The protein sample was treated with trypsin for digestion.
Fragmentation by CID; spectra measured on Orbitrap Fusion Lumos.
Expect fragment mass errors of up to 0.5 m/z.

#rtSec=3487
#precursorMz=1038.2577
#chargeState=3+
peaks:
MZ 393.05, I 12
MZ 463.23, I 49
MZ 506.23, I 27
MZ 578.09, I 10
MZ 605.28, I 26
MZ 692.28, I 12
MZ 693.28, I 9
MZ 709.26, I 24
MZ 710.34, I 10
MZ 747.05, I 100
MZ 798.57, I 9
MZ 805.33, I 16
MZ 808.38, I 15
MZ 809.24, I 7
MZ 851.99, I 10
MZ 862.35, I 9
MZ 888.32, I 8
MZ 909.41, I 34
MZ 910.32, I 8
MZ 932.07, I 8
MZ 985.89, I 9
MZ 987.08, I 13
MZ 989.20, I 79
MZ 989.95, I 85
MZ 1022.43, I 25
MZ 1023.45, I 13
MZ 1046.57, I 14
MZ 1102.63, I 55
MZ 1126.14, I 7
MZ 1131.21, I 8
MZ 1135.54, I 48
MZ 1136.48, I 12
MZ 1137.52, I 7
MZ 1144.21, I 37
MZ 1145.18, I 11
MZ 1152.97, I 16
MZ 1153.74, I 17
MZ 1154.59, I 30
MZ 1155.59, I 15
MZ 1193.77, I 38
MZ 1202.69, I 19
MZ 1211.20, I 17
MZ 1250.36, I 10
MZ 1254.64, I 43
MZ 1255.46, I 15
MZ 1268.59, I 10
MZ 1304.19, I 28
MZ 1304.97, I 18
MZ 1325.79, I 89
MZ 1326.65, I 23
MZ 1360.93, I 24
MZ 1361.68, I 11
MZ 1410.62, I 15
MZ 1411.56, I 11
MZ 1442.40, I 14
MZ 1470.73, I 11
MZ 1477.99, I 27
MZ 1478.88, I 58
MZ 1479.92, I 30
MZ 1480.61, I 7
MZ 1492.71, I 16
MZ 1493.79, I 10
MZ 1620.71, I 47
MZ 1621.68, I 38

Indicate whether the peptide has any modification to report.
Yes, specifically a TMT 6/10/11-plex tag on the N-terminus, carbamidomethylation on C7, a TMT 6/10/11-plex tag on K9, carbamidomethylation on C12 and a TMT 6/10/11-plex tag on K21.

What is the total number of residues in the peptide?
The peptide has 21 residues.

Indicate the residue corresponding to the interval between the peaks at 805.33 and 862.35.
Observed difference: 57.02. Matching residue: glycine (G). Residue mass: 57.02.

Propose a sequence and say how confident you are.
(+229.16)-YLVSLGC(+57.02)IK(+229.16)PLC(+57.02)DLLTVMDSK(+229.16)
Assignment confidence: confident, 99%

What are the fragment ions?
393.05 is b1; 463.23 is y2; 506.23 is b2; 578.09 is y3; 605.28 is b3; 692.28 is b4; 709.26 is y4; 710.34 is y4 isotope; 747.05 is b9++; 805.33 is b5; 808.38 is y5; 809.24 is y5 isotope; 851.99 is b11++; 862.35 is b6; 909.41 is y6; 910.32 is y6 isotope; 932.07 is b12++; 989.20 is b13++ or y13++; 1022.43 is y7 or b7; 1046.57 is y14++ or b14++; 1102.63 is b15++; 1126.14 is y15++; 1135.54 is y8 or b8; 1144.21 is b16-H2O++; 1152.97 is b16++; 1154.59 is y16++; 1193.77 is b17-H2O++; 1211.20 is y17++; 1254.64 is y18++; 1268.59 is b18++; 1304.19 is y19++; 1325.79 is b19++; 1360.93 is y20++; 1410.62 is y10; 1411.56 is y10 isotope; 1492.71 is b9; 1493.79 is b9 isotope; 1620.71 is y12; 1621.68 is y12 isotope

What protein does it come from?
Importin subunit alpha-7 (KPNA6, O60684), residues 416 to 436.

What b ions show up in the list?
b1, b2, b3, b4, b5, b6, b9, b11, b12, b15, b16, b18 and b19.

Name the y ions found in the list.
y2, y3, y4, y5, y6, y10, y12, y15, y16, y17, y18, y19 and y20.